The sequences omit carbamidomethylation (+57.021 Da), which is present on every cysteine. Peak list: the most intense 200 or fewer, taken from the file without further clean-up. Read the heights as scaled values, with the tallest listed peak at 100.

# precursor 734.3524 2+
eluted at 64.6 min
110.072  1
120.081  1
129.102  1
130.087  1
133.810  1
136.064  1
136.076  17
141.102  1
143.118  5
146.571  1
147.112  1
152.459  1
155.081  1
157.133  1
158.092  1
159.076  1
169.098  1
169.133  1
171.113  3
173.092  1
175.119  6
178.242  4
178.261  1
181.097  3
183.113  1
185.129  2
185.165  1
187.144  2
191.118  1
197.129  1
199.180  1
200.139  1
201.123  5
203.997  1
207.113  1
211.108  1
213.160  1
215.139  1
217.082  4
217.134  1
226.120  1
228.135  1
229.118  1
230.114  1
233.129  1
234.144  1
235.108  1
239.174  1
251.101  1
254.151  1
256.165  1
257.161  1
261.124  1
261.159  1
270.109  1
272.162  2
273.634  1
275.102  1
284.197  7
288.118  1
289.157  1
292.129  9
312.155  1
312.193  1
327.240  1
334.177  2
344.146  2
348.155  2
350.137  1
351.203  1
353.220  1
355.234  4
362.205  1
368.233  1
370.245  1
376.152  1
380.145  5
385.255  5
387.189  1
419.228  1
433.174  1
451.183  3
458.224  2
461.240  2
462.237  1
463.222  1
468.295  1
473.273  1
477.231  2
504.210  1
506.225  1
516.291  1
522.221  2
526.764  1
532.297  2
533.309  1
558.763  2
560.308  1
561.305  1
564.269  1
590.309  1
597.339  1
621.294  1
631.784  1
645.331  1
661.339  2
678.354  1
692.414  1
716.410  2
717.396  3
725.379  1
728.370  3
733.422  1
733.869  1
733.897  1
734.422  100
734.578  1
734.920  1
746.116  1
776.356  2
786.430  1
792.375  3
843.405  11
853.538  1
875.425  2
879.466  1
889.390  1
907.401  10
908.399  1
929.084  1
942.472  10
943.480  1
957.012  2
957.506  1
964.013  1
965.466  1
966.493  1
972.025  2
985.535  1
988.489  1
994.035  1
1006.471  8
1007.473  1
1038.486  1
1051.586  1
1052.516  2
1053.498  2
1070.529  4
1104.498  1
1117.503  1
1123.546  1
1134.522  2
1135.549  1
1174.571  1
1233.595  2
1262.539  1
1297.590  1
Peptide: GIYQVDMEM(+15.99)PIR - 0.80 or GIYQVDM(+15.99)EMPIR - 0.20
Marked peaks, taking the likeliest candidate: 175.119 = y1; 385.255 = y3; 532.297 = y4; 661.339 = y5; 792.375 = y6; 907.401 = y7; 1006.471 = y8; 1134.522 = y9; 1297.590 = y10; 171.113 = b2; 334.177 = b3; 462.237 = b4; 158.092 = y1-17; 368.233 = y3-17; 468.295 = y4-64; 597.339 = y5-64; 843.405 = y7-64; 889.390 = y7-18; 942.472 = y8-64; 1070.529 = y9-64; 1117.503 = y9-17; 558.763 = y9-18^2; 1233.595 = y10-64; 143.118 = a2; 506.225 = int(YQVD); 136.076 = imm. Y; 908.399 = y7+i; 943.480 = y8-64+i; 1007.473 = y8+i

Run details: Derived from Moorella thermoacetica ATCC 39073. Experimental condition: strain: ATCC 39073. The digest was prepared with trypsin. Measured on Orbitrap Fusion Lumos (HCD).